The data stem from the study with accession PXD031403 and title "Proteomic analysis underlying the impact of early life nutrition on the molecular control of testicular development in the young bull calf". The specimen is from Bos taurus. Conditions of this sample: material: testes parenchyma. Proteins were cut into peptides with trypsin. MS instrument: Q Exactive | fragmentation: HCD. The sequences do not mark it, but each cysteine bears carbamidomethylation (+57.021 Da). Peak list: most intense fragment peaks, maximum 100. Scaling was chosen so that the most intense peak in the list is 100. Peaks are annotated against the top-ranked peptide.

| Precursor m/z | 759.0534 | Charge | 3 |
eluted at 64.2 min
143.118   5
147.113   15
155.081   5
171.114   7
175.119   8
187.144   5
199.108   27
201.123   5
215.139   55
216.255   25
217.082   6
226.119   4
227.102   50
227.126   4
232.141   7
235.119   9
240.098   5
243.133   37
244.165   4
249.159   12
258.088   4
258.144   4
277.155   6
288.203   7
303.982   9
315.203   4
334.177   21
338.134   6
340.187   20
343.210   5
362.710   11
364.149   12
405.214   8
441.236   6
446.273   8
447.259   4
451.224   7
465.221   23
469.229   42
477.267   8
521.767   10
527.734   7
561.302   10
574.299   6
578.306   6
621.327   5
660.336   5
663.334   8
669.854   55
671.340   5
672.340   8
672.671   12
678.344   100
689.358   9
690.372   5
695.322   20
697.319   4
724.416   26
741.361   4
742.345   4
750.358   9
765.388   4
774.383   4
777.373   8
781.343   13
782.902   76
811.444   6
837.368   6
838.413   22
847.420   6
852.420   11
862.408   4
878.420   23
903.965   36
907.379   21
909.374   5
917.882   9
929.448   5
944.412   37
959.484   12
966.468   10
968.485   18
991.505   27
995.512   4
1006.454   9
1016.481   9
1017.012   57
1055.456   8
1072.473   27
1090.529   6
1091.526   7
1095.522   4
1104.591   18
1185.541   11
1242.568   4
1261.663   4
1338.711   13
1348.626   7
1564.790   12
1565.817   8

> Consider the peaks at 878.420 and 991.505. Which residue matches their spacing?
Observed difference: 113.085. Matching residue: leucine or isoleucine (L/I). Residue mass: 113.084.

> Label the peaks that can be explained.
147.113 (y1); 477.267 (y4); 663.334 (y6); 777.373 (y7); 878.420 (y8); 991.505 (y9); 1104.591 (y10); 621.327 (y11^2); 1338.711 (y12); 669.854 (y12^2); 1564.790 (y14); 782.902 (y14^2); 847.420 (y15^2); 903.965 (y16^2); 968.485 (y17^2); 1017.012 (y18^2); 678.344 (y18^3); 243.133 (b2); 340.187 (b3); 469.229 (b4); 258.144 (y2-NH3); 774.383 (y14-NH3^2); 838.413 (y15-H2O^2); 959.484 (y17-H2O^2); 215.139 (a2); 441.236 (a4); 199.108 (internal EP-CO); 227.102 (internal EP); 235.119 (internal PH); 574.299 (internal PEPHL); 695.322 (internal PELEPE)

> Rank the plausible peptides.
1) LEPELEPEPHLLTNGETTQK (almost certain, 99%)